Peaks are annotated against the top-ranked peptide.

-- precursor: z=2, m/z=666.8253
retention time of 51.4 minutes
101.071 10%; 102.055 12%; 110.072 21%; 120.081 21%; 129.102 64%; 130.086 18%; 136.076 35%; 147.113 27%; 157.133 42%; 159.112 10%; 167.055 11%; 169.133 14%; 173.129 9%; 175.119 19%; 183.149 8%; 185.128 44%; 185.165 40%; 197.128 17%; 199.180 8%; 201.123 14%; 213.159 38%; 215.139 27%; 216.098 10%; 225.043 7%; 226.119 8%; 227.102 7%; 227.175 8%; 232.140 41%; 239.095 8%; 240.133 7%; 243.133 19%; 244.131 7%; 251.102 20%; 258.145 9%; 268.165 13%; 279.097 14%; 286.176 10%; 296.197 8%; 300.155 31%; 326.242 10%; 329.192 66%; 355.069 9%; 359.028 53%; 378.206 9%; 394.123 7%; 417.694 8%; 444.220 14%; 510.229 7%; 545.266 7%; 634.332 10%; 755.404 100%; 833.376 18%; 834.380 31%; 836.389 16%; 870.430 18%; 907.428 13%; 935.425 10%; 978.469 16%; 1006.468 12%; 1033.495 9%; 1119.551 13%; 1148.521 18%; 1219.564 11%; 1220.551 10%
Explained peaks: 136.076 (Y immonium), 157.133 (a2), 175.119 (y1), 185.128 (b2), 300.155 (b3), 329.192 (y3), 378.206 (y7^2), 394.123 (DYD internal), 444.220 (y4), 545.266 (y5), 755.404 (y7), 870.430 (y8), 1033.495 (y9), 1148.521 (y10), 1219.564 (y11)
Best hit: IADYDPLTDGPR, probability 0.99
Molecular formula: C58H89N15O21 | Share of listed intensity explained: 35% | Backbone bonds with an ion: 9 of 11 | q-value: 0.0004 | Protein: LIM and SH3 domain protein Lasp (Lasp, Q8I7C3) | Position in protein: 485-496 | Protein's organism: Drosophila melanogaster | Precursor neutral mass: 1331.636 Da | Order not shown by the fragments: P6-L7, G10-P11

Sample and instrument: Material from Drosophila melanogaster was analysed. Enzyme used for proteolysis: trypsin. MS2 spectra: HCD, acquired on Q Exactive.